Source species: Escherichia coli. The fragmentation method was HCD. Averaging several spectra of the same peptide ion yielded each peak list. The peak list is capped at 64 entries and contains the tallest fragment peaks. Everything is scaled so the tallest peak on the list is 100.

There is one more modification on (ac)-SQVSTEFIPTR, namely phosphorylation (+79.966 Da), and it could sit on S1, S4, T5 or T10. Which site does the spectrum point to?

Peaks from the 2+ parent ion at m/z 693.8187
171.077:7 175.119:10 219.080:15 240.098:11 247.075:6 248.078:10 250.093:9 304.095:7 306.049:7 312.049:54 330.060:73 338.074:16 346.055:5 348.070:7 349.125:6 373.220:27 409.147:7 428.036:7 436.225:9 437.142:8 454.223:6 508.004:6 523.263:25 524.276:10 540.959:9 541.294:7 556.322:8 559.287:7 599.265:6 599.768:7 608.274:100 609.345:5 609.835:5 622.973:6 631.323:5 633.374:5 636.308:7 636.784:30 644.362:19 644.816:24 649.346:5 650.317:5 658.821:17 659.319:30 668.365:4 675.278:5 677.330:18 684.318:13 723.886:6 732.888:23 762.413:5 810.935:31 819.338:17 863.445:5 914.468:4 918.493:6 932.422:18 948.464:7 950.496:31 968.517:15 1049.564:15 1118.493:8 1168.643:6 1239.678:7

ion(s): b2 at 338.074, y8 at 950.496 and y9 at 1049.564 | fits: S1 | does not fit: S4. Putting the modification on S1 matches b2 at 338.074, y8 at 950.496 and y9 at 1049.564; putting it on T5 does not. A modification at S1 accounts for b2 at 338.074, y3 at 373.220 and y8 at 950.496, whereas one at T10 does not. Assigned site S1: (ac)-S(ph)QVSTEFIPTR.

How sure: 0.99
Peak assignments:
  175.119 y1
  373.220 y3
  633.374 y5
  762.413 y6
  950.496 y8
  1049.564 y9
  338.074 b2
  437.142 b3
  240.098 b2-H3PO4
  409.147 a3